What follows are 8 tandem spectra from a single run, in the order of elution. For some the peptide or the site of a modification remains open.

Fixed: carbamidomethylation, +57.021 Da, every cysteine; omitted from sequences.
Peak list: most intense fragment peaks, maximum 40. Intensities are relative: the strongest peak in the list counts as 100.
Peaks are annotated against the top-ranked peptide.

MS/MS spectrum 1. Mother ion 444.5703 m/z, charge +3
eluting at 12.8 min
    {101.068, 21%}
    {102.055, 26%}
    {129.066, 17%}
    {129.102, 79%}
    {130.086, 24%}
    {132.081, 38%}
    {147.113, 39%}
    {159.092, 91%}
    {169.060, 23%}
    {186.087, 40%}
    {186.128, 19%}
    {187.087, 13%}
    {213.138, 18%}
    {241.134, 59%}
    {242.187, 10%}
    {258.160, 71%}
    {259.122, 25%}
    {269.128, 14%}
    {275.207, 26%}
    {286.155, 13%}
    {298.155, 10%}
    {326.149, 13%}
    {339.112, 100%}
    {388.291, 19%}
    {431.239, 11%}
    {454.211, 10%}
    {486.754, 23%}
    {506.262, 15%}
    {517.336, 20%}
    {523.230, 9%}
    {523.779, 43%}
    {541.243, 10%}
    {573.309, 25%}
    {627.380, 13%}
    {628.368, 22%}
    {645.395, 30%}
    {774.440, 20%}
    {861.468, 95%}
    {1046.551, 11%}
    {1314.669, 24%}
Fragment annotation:
861.468 y7
159.092 immonium W
129.102 y1-H2O
258.160 a2
523.779 y9 2+
186.087 internal-GQ
147.113 y1
645.395 y5
275.207 y2
102.055 immonium E
573.309 y10 2+
130.086 y1-NH3
486.754 y8-NH3 2+
628.368 y5-NH3
517.336 y4
774.440 y6
388.291 y3
286.155 b2
627.380 y5-H2O
1046.551 y9
431.239 y7 2+
242.187 internal-LK
454.211 b4-NH3
541.243 b5-NH3
Best candidate: WVGQSEQELKK
Assignment confidence: almost certain, 99%
Molecular formula: C59H94N16O19
Calculated monoisotopic mass: 1330.6881 Da
Explained intensity: 65%
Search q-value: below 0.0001
Organism: Sordaria macrospora
Peptide ends: one end was not made by the enzyme
Order not fixed by the main ion series: G3-Q4

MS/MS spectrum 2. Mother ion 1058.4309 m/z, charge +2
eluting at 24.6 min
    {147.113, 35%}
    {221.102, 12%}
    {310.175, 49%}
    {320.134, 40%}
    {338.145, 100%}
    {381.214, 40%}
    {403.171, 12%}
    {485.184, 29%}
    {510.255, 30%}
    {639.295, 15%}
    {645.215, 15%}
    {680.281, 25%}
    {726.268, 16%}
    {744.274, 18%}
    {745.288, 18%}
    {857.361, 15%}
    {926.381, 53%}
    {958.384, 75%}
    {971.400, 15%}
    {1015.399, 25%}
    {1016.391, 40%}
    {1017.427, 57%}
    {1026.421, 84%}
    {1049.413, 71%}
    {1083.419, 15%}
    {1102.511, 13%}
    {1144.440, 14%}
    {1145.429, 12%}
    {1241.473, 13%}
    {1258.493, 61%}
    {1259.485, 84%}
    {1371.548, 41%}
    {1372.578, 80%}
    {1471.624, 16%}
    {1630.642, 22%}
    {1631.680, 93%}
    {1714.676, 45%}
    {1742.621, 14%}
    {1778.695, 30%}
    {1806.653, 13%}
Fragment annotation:
338.145 b3
1049.413 precursor-NH3 2+
1258.493 y10
310.175 y2
1371.548 y11
381.214 y3
320.134 b3-H2O
147.113 y1
510.255 y4
485.184 b4
680.281 b6-CH4SO
1015.399 y8
1630.642 y13
744.274 b6
726.268 b6-H2O
645.215 b5
857.361 b7
1083.419 b9-NH3
639.295 y5
971.400 b8
1144.440 y9
1241.473 y10-NH3
Best candidate: EAHM[Oxidation]CVLNESCEEEAYK selected as M+1
Assignment confidence: almost certain, 99%
Molecular formula: C85H131N23O34S3
Calculated monoisotopic mass: 2113.8391 Da
Explained intensity: 48%
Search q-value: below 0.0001
Organism: Sordaria macrospora
Order not fixed by the main ion series: E1-H3, S10-E12

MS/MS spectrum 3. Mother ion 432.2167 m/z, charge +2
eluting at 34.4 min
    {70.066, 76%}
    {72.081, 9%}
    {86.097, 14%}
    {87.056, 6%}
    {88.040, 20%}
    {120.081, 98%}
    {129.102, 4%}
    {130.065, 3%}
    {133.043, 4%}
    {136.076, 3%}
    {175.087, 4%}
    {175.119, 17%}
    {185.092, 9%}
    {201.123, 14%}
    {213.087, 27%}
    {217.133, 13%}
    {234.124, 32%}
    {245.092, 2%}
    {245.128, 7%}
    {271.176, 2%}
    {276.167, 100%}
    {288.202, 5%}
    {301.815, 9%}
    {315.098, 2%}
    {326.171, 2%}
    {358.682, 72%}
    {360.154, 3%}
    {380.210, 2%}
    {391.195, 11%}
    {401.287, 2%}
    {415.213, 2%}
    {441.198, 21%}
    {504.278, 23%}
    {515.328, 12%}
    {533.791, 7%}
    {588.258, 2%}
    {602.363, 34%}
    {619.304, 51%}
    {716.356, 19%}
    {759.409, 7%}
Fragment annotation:
276.167 y2
120.081 immonium F
70.066 immonium P
358.682 y6 2+
619.304 y5
213.087 internal-PD
504.278 y4
441.198 internal-PDID
88.040 immonium D
716.356 y6
175.119 y1
86.097 immonium L/I
217.133 a2
391.195 y3
185.092 internal-PD-CO
245.128 b2
360.154 b3
326.171 internal-PDI
Best candidate: FPDIDTR
Assignment confidence: almost certain, 99%
Molecular formula: C38H58N10O13
Calculated monoisotopic mass: 862.4185 Da
Explained intensity: 78%
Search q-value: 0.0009
Organism: Sordaria macrospora
Peptide ends: one end was not made by the enzyme
Order not fixed by the main ion series: none

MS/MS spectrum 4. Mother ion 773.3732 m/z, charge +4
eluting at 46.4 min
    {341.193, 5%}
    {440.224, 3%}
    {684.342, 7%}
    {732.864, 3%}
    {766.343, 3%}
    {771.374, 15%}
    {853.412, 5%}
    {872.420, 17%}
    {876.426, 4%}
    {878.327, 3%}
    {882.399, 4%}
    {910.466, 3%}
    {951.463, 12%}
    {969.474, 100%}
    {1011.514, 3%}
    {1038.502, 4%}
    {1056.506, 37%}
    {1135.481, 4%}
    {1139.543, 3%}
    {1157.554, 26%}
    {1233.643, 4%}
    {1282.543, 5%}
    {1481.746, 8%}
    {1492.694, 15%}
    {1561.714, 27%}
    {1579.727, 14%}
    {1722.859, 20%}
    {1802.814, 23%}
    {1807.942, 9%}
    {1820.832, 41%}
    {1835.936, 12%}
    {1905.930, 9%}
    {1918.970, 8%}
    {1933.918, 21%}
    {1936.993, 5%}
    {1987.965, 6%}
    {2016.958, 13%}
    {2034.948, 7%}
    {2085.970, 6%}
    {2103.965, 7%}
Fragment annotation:
969.474 y9
1820.832 b17
1056.506 y10
1561.714 b14-H2O
1157.554 y11
1802.814 b17-H2O
1933.918 b18
1722.859 b17-H3PO4
872.420 y8
771.374 y7
1492.694 b13
1579.727 b14
2016.958 b19-H2O
951.463 y9-H2O
1835.936 b18-H3PO4
1905.930 a18
1481.746 b14-H3PO4
684.342 y6
2034.948 b19
1936.993 b19-H3PO4
341.193 y3
1038.502 y10-H2O
1135.481 b10
440.224 b4-H3PO4
1139.543 y11-H2O
Best candidate: DRS[Phospho]VGGPETRFPISPSGITSPTSSQQHGK
Assignment confidence: more likely than not, 80%
Competing matches: DRSVGGPET[Phospho]RFPISPSGITSPTSSQQHGK [less likely, 5%]
Organism: Sordaria macrospora

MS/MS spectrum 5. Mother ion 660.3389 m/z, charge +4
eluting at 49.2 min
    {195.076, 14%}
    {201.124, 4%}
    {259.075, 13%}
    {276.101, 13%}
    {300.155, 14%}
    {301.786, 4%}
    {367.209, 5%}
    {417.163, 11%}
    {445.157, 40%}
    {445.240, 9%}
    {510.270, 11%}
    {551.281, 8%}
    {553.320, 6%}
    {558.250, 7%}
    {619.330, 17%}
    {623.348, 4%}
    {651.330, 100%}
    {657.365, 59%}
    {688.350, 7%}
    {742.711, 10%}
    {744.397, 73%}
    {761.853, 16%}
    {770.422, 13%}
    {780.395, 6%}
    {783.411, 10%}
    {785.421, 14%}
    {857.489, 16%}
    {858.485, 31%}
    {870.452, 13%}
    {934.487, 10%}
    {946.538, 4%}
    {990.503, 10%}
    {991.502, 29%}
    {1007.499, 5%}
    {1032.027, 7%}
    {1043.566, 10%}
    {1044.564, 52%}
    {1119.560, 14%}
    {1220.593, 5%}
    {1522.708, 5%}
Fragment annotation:
761.853 y13 2+
300.155 b3
870.452 y8
783.411 y7
742.711 y19 3+
1032.027 y18 2+
688.350 y18 3+
553.320 y5
780.395 y20 3+
1522.708 y13
1007.499 y9
Best candidate: LGELYGLELKPSEW[Oxidation]HSTEGHALR
Assignment confidence: less likely, 35%

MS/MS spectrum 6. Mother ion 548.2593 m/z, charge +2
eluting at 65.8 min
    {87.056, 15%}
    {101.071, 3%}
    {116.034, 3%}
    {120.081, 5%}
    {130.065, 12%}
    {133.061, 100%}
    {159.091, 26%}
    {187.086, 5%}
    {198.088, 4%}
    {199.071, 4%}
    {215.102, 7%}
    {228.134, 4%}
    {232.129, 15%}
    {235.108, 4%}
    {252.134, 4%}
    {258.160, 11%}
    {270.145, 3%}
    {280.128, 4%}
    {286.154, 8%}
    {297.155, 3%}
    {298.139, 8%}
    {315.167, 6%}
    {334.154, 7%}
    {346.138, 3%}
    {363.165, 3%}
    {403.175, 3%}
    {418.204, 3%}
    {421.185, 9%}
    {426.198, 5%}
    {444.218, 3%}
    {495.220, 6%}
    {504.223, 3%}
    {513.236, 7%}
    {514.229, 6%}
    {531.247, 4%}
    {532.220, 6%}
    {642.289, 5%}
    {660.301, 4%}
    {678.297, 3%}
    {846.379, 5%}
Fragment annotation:
133.061 y1
159.091 immonium W
232.129 y2
87.056 immonium N
258.160 internal-WV-CO
421.185 internal-SFW
286.154 internal-WV
298.139 b3-H2O
215.102 y2-NH3
513.236 b5-H2O
334.154 internal-FW
315.167 internal-SVQ
846.379 b7-H2O
120.081 immonium F
426.198 b4-H2O
228.134 internal-VQ
199.071 b2-H2O
235.108 internal-SF
531.247 b5
660.301 b6-H2O
101.071 immonium Q
297.155 internal-SVQ-H2O
116.034 y1-NH3
444.218 b4
403.175 internal-SFW-H2O
363.165 internal-QSF
678.297 b6
418.204 y3
Best candidate: ESVQSFWVN
Assignment confidence: almost certain, 99%
Molecular formula: C50H70N12O16
Calculated monoisotopic mass: 1094.5033 Da
Explained intensity: 82%
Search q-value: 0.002
Organism: Sordaria macrospora
Peptide ends: one end was not made by the enzyme
Order not fixed by the main ion series: E1-Q4

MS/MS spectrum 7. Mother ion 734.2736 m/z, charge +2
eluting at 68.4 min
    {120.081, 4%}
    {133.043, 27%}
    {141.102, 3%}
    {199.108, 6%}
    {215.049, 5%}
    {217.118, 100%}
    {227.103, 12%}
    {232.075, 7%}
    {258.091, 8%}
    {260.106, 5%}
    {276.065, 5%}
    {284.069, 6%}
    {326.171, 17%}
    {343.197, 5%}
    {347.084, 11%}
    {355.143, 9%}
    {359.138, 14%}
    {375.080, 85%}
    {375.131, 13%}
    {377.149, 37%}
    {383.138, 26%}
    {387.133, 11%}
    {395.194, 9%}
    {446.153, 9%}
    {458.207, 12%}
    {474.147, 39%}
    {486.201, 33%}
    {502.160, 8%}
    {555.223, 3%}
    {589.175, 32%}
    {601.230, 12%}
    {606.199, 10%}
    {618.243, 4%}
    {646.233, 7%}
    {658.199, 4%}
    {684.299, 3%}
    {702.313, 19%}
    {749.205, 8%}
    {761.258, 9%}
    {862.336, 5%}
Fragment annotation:
217.118 y2
377.149 y3
486.201 internal-CPEV
133.043 a1
702.313 y6
326.171 internal-PEV
359.138 y3-H2O
375.131 internal-CVD
458.207 y4-H2O
387.133 internal-CPE
606.199 b5
502.160 internal-DCPE
232.075 b2
199.108 y2-H2O
862.336 y7
684.299 y6-H2O
Best candidate: CACVDCPEVCPT
Assignment confidence: highly likely, 90%
Molecular formula: C56H90N16O22S4
Calculated monoisotopic mass: 1466.5298 Da
Explained intensity: 50%
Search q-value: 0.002
Organism: Sordaria macrospora
Peptide ends: one end was not made by the enzyme
Order not fixed by the main ion series: C1-A2, C3-D5, P7-V9, P11-T12

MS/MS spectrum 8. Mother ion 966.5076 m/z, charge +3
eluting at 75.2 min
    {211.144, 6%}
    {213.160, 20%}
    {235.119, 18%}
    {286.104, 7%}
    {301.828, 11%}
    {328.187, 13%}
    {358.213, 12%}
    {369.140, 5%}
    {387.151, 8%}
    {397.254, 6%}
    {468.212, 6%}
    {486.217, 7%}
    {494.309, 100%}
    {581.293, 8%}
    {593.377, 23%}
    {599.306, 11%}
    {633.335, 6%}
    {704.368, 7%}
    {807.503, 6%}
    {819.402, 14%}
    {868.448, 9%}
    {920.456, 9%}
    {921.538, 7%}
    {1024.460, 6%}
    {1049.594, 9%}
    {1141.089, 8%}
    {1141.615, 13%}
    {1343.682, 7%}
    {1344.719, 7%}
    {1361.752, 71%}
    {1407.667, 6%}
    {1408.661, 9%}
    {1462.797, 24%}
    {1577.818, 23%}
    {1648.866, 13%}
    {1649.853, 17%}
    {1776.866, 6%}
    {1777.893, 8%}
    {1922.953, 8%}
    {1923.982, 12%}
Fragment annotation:
494.309 y4
1361.752 y12
1462.797 y13
593.377 y5
1577.818 y14
213.160 b2
235.119 internal-PH
328.187 b3
1648.866 y15
1923.982 y17
358.213 internal-PLF
599.306 b6-H2O
1049.594 y9
1141.089 y20 2+
1344.719 y12-NH3
921.538 y8
807.503 y7
211.144 internal-PL
633.335 internal-PLFFQ
397.254 y3
Best candidate: VIDSTTPLFFQADTPSQQNTIVPHLK
Assignment confidence: almost certain, 99%
Molecular formula: C131H205N33O41
Calculated monoisotopic mass: 2896.4971 Da
Explained intensity: 70%
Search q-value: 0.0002
Organism: Sordaria macrospora
Peptide ends: one end was not made by the enzyme
Order not fixed by the main ion series: V1-I2, S4-T6, P7-F9, F10-Q11, P15-Q17, T20-I21, H24-K26

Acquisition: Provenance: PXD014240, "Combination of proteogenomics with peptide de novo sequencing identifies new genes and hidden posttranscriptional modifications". The biological source of the sample is Sordaria macrospora. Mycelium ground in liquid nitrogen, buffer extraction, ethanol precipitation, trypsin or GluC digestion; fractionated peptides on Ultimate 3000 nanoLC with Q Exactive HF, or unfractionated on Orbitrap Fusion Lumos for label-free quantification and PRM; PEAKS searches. Sample conditions: strain: R19027 (wild type); genotype: wild type; genome: PRJNA391581; material: mycelium; time: 7 days; medium: BMM liquid medium; method: trypsin digestion, pH 8. Peptides were generated by digestion with trypsin.